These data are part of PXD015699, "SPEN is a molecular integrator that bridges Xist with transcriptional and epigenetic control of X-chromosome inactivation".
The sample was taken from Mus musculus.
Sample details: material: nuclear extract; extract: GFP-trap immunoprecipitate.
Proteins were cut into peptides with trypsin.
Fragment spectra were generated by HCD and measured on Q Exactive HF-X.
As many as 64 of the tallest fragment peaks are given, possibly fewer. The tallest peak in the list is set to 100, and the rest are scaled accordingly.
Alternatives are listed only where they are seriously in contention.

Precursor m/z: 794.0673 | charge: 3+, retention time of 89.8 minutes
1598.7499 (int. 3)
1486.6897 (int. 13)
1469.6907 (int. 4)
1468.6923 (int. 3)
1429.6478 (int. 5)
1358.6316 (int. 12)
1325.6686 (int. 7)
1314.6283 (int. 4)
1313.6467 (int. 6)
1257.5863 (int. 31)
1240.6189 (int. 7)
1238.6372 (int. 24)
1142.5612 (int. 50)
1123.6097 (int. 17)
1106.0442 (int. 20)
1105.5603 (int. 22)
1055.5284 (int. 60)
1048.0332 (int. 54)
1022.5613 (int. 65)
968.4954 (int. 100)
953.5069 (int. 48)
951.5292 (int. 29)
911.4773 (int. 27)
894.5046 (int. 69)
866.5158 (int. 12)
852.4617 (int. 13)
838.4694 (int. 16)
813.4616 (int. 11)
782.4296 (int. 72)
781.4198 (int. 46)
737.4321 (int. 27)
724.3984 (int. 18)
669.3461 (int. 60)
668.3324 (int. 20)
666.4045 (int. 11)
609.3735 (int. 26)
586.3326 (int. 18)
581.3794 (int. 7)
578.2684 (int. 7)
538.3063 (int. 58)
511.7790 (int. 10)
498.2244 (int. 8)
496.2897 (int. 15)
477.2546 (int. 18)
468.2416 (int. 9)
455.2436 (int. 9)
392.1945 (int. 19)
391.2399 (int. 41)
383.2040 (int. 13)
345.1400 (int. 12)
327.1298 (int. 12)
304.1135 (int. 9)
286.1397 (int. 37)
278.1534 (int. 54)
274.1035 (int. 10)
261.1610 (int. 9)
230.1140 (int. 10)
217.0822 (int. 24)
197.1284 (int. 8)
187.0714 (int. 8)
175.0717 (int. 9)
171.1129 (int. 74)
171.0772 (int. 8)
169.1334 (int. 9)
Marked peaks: 278.15 is y2 +MK, 391.24 is y3 +L, 538.31 is y4 +F, 669.35 is y5 +M, 782.43 is y6 +L, 911.48 is y7 +E, 968.50 is y8 +G, 1055.53 is y9 +S, 1142.56 is y10 +S, 1257.59 is y11 +D, 1358.63 is y12 +T, 1486.69 is y14 +GA, 1048.03 is y19++, 171.11 is b2 +GL, 286.14 is b3 +D, 668.33 is b6 +PER, 781.42 is b7 +I, 894.50 is b8 +I, 951.53 is b9 +G, 1022.56 is b10 +A, 1123.61 is b11 +T, 1238.64 is b12 +D, 1325.67 is b13 +S, 383.20 is y6-NH3++, 1468.69 is y14-H2O, 175.07 is int. SS, 187.07 is int. GE, 217.08 is int. TD, 230.11 is int. GAT, 261.16 is int. FL, 274.10 is int. SGE, 304.11 is int. TDS, 345.14 is int. GATD, 496.29 is int. PERI, 609.37 is int. PERII, 1469.69 is y14-H2O iso1
Best candidate: GLDPERIIGATDSSGELMFLMK
Estimated confidence: 99%
Modified residues: none
Monoisotopic mass: 2379.1814 Da
Precursor mass error: -0.6 ppm
Share of listed intensity explained: 76%
Cleavages seen: 17 of 21
From protein: Chromobox protein homolog 3 (Cbx3, P23198)
Order not shown by the fragments: G1-L2, P4-R6, M21-K22